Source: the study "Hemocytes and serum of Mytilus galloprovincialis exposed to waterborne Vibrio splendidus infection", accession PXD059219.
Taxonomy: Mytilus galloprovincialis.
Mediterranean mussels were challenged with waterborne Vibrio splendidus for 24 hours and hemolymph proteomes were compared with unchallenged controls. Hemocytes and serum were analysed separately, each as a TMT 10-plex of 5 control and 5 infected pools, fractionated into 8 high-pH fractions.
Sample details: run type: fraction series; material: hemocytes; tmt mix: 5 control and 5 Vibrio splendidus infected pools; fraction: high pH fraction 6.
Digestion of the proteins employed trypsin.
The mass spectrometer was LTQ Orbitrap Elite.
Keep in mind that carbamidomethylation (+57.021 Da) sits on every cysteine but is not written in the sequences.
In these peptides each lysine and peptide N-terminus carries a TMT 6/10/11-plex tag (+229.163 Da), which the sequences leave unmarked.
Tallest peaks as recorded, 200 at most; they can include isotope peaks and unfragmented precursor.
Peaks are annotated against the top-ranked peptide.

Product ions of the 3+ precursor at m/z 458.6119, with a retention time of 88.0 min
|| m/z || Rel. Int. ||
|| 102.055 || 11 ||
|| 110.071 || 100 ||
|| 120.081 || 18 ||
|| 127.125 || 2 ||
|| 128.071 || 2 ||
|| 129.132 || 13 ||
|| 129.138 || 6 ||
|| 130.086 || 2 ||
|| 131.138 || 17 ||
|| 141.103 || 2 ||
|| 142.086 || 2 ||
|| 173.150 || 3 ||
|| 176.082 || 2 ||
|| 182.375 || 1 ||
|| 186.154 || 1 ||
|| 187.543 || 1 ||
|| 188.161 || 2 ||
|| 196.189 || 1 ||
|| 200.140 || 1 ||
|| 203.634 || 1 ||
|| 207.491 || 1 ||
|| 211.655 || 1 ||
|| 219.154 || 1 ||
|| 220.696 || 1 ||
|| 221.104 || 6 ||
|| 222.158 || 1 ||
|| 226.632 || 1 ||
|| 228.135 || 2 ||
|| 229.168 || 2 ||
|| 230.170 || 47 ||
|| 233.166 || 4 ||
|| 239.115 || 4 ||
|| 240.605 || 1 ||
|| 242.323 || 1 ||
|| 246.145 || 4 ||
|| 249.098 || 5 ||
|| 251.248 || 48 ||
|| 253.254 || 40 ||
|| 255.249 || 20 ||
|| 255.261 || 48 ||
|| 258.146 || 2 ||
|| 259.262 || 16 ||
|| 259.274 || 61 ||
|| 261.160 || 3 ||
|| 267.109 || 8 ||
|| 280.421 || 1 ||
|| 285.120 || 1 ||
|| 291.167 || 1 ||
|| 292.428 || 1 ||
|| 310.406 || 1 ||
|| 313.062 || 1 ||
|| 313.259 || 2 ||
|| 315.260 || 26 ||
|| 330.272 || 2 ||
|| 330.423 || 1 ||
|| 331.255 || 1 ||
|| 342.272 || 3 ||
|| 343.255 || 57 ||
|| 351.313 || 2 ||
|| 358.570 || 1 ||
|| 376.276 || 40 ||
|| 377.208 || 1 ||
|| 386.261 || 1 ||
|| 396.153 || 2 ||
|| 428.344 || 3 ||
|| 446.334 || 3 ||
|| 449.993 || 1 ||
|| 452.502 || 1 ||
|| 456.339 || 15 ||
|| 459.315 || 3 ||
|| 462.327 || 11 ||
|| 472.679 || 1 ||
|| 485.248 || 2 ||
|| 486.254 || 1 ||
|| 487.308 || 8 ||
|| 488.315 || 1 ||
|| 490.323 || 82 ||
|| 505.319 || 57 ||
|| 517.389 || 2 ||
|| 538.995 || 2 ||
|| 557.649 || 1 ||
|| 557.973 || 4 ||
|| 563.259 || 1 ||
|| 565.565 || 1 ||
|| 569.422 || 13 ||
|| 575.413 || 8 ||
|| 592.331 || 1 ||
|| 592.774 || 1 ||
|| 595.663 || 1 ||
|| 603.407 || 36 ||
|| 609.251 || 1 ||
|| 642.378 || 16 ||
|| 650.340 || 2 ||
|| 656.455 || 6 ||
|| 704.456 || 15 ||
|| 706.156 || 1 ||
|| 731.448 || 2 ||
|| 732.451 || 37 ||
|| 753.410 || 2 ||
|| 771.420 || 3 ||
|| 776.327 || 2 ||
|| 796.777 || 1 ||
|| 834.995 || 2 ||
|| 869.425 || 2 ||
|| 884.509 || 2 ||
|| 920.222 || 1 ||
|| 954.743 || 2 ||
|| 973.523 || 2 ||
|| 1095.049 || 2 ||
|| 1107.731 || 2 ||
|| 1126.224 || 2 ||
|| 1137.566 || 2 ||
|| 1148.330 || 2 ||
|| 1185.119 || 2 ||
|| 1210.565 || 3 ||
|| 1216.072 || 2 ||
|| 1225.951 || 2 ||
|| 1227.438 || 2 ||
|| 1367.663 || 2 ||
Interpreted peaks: 102.055: E immonium, 110.071: H immonium, 120.081: F immonium, 127.125: tag reporter, 129.132: tag reporter, 129.138: tag reporter, 131.138: tag reporter, 230.170: cleaved tag, 233.166: FL-CO internal, 239.115: EH-CO internal, 249.098: EH-H2O internal, 261.160: FL internal, 267.109: EH internal, 315.260: a1, 343.255: b1, 376.276: y1, 377.208: y4-H2O^2, 396.153: EHE internal, 462.327: a2, 487.308: y2-H2O, 488.315: y2-H2O iso1, 490.323: b2, 505.319: y2, 575.413: a3, 603.407: b3, 642.378: y3, 704.456: a4, 732.451: b4, 753.410: y4-H2O, 771.420: y4, 884.509: y5
What it could be:
1. IFLEHEK [99%]
PTMs: only the fixed ones; Calculated monoisotopic mass: 1372.8120 Da; Bond coverage: 6 of 6; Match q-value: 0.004; Protein: Talin (MGAL_10B081162, A0A8B6F0P5); Protein positions: 283-289; Observed mass: 1372.814 Da; Residues the ladder does not order: none